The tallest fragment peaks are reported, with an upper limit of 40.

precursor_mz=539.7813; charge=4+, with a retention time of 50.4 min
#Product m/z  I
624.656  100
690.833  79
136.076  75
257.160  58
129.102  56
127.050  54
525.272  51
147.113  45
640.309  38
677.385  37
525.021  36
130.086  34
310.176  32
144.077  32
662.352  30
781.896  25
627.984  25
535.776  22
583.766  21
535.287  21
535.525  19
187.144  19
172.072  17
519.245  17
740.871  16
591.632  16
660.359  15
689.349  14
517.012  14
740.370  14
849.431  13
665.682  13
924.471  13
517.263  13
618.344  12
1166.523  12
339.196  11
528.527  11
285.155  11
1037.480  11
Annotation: 147.113 = y1 +K, 310.176 = y2 +Y, 535.287 = y4 +PQ, 1037.480 = y8, 519.245 = y8++, 1166.523 = y9 +E, 583.766 = y9++, 640.309 = y10++ +L, 690.833 = y11++ +T, 740.370 = y12++ +V, 591.632 = y14+++ +RH, 624.656 = y15+++ +V, 662.352 = y16+++ +L, 172.072 = b1 +(cam)-N, 285.155 = b2 +L, 677.385 = b5 +VRH, 339.196 = b5++, 129.102 = y1-H2O, 130.086 = y1-NH3, 660.359 = b5-NH3, 144.077 = a1, 257.160 = a2, 535.525 = precursor-NH3++++, 136.076 = immonium Y, 535.776 = precursor-NH3++++ isotope, 740.871 = y12++ isotope
Sequences that fit: {"(cam)-NLVRHVTLEC(cam)GREPQYK": 0.90}
Mods: carbamidomethylation on the N-terminus and carbamidomethylation on C10
Chemical formula: C92H150N30O28S
Calculated monoisotopic mass: 2155.0957 Da
Backbone bonds with an ion: 11 of 16
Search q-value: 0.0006
Precursor neutral mass: 2155.096 Da

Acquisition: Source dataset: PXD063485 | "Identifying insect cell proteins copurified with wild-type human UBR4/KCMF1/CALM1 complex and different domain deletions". This one is from Trichoplusia ni. Conditions of this sample: strain: High Five cells; material: purified recombinant human UBR4/KCMF1/CALM1 complex with copurified insect proteins; extract: HisTrap affinity and size-exclusion purification. The protease here was trypsin. Data were collected with HCD fragmentation on Orbitrap Exploris 480.